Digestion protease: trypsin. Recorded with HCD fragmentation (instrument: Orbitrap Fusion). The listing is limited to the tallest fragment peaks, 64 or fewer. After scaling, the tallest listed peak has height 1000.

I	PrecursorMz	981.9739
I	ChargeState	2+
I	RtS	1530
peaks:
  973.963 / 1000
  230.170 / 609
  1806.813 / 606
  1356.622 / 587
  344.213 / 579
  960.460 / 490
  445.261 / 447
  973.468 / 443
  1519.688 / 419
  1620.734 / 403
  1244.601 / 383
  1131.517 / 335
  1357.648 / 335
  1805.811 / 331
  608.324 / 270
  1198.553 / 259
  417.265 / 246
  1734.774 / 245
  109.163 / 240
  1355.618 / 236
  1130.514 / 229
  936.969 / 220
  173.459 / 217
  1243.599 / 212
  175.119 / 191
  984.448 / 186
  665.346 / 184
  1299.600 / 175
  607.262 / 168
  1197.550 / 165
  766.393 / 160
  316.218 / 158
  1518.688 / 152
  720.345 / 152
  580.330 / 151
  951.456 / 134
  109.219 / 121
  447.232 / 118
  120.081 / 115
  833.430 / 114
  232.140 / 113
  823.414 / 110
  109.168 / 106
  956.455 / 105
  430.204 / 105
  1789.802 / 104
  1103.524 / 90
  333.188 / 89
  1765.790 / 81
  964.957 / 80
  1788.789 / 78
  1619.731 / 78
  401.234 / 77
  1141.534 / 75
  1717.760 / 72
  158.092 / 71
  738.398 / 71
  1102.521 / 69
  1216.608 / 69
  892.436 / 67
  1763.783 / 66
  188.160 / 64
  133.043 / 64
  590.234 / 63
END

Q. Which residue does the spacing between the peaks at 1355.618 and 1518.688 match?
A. The residue matching the gap of 163.070 is tyrosine (Y), residue mass 163.063.

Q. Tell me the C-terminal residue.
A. The residue is arginine (R).

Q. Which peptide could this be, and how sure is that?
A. (tmt)-NTYGTGC(cam)FLLC(cam)NTGR
Est. probability: 0.99

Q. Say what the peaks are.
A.
* 120.081 = immonium F
* 133.043 = immonium C(cam)
* 158.092 = y(1)-NH3
* 175.119 = y(1)
* 230.170 = whole tag
* 232.140 = y(2)
* 316.218 = a(1)
* 333.188 = y(3)
* 344.213 = b(1)
* 417.265 = a(2)
* 430.204 = y(4)-NH3
* 445.261 = b(2)
* 447.232 = y(4)
* 580.330 = a(3)
* 590.234 = y(5)-NH3
* 607.262 = y(5)
* 608.324 = b(3)
* 665.346 = b(4)
* 720.345 = y(6)
* 738.398 = a(5)
* 766.393 = b(5)
* 823.414 = b(6)
* 833.430 = y(7)
* 1102.521 = a(8)
* 1103.524 = a(8) 13C
* 1130.514 = b(8)
* 1197.550 = y(10)
* 1243.599 = b(9)
* 1355.618 = y(12)
* 1518.688 = y(13)
* 1619.731 = y(14)

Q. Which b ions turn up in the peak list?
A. b1, b2, b3, b4, b5, b6, b8 and b9.

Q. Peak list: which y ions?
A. y1, y2, y3, y4, y5, y6, y7, y10, y12, y13 and y14.

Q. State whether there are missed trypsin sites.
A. Missed cleavages: none.